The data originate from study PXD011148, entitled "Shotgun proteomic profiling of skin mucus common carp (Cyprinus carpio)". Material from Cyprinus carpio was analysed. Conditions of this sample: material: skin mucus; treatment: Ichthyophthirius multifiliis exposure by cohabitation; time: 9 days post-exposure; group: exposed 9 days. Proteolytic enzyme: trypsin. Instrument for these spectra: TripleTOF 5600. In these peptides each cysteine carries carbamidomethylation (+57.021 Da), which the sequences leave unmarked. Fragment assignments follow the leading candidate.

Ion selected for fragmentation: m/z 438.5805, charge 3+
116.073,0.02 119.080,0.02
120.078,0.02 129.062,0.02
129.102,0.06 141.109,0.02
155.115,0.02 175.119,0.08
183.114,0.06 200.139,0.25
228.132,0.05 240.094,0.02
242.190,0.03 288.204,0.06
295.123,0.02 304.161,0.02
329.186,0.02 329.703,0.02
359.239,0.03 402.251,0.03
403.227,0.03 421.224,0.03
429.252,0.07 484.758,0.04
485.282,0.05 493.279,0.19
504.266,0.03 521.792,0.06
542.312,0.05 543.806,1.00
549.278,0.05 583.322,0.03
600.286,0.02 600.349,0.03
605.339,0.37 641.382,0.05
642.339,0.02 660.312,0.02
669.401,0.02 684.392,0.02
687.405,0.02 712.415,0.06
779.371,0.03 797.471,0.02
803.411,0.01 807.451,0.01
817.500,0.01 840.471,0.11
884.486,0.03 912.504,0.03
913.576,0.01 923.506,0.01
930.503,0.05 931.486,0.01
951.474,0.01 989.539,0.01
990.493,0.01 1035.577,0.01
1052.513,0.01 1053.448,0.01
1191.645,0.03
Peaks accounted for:
- y1 +R, 175.119
- y2 +E, 304.161
- y3 +V, 403.227
- y5²⁺ +VR, 329.703
- y7²⁺ +QA, 429.252
- y8²⁺ +Q, 493.279
- y9²⁺ +T, 543.806
- y10²⁺ +I, 600.349
- b2 +NI, 228.132
- b3 +T, 329.186
- y4-NH3, 542.312
- y5-NH3, 641.382
- y6-NH3, 712.415
- y7-NH3, 840.471
- y8-NH3²⁺, 484.758
- a2, 200.139
Assignment: NITQQAVRVER
Reliability: almost certain, 99%
Could also be: n/a
Elemental formula: C54H96N20O18
Theoretical neutral mass: 1312.7211 Da
Precursor mass error: -1.1 ppm
Share of listed intensity explained: 58%
Bond coverage: 8 of 10
Neutral mass: 1312.720 Da